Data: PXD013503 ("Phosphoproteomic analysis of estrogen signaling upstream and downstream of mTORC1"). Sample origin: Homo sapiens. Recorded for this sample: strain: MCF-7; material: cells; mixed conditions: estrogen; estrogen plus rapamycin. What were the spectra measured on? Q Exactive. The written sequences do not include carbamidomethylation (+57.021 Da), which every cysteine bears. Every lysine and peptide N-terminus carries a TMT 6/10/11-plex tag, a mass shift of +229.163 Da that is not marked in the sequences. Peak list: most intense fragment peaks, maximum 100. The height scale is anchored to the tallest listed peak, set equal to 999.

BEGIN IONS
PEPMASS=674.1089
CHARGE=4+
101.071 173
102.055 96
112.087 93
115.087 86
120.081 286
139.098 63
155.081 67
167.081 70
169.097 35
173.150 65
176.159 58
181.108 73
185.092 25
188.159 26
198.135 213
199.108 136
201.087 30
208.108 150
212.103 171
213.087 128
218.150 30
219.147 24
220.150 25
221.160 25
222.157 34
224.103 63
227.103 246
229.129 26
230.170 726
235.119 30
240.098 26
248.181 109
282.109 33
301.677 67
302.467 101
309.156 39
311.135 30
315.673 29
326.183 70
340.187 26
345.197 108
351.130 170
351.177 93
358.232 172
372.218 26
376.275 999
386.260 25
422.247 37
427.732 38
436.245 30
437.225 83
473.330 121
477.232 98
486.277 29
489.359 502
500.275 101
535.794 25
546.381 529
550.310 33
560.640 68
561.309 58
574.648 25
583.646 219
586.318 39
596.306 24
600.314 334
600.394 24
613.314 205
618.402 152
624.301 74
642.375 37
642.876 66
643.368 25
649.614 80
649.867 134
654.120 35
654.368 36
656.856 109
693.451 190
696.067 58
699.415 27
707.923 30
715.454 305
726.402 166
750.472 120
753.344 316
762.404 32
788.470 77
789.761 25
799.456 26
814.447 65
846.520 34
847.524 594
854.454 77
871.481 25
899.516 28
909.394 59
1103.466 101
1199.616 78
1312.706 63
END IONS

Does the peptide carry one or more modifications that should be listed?
Yes. To report: phosphorylation on S13.

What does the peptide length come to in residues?
Peptide length = 19 residues.

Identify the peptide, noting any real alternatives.
1. DRELQQAELPNRS(ph)PGFGIK (confidence 99%)

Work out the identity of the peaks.
376.275 (y1+), 230.170 (tag ion), 847.524 (y6+), 546.381 (y3+), 489.359 (y2+), 600.314 (b8++), 120.081 (imm. F), 613.314 (b3-NH3+), 693.451 (y4+), 101.071 (imm. Q), 212.103 (int PN), 726.402 (b4-NH3+), 649.867 (parent-H3PO4++++ 13C), 750.472 (y5+), 656.856 (b9++), 345.197 (b1+), 500.275 (b6++), 102.055 (imm. E), 112.087 (imm. R-NH3), 649.614 (parent-H3PO4++++), 1199.616 (b8+), 854.454 (b5-NH3+), 560.640 (b12+++), 155.081 (int PG), 1312.706 (b9+), 427.732 (b5-NH3++), 642.375 (y10-H3PO4++), 762.404 (b11++), 201.087 (int AE), 436.245 (b5++), 315.673 (b3++), 340.187 (int ELP), 372.218 (b4++), 535.794 (b7++), 871.481 (b5+)

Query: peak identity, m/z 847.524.
m/z 847.524 is assigned as y6+, that is, the last 6 residues (PGFGIK), charge 1+.